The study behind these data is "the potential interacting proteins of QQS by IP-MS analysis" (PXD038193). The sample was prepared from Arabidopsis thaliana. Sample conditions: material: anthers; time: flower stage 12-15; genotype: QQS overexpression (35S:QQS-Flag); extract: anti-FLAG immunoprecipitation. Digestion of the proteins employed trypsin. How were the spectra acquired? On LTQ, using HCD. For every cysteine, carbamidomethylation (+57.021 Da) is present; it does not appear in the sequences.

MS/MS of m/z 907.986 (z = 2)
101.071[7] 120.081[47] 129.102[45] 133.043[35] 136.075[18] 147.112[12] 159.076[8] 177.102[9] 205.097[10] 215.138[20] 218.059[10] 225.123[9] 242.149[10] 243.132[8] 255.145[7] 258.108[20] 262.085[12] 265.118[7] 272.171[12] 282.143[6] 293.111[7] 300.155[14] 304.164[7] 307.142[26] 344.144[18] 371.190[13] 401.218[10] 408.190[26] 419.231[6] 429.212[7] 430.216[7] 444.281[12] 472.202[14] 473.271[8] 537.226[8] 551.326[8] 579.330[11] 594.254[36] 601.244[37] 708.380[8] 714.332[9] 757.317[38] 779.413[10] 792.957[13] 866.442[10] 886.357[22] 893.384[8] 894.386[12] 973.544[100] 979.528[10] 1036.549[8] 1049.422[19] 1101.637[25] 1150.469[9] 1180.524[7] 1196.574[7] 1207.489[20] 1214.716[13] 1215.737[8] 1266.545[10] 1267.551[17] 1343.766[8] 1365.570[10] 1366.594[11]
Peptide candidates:
* DDIQELKPTYLAGVPR (90%)
Modified residues: none
Intensity explained: 31%
Bond coverage: 7 of 15
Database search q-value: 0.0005
Fragment annotation: y9 = 973.544, b5 = 601.244, y10 = 1101.637, b3 = 344.144, imm Y = 136.075, b4 = 472.202, int(IQE) = 371.190, y14++ = 792.957, y11 = 1214.716, y2 = 272.171, int(LAG) = 242.149, b6 = 714.332, y12 = 1343.766, y10++ = 551.326, imm Q = 101.071, y2-NH3 = 255.145
Another precursor seems to contribute: KFGFVEASLGCCGTGTYEYGETCK/3 at m/z 907.73, with y1 = 147.112, y2 = 307.142, y3 = 408.190, b5 = 579.330, y5 = 594.254, y6 = 757.317, b8 = 866.442, y7 = 886.357, b9 = 979.528, b10 = 1036.549, y8 = 1049.422, y9 = 1150.469, b11 = 1196.574, y10 = 1207.489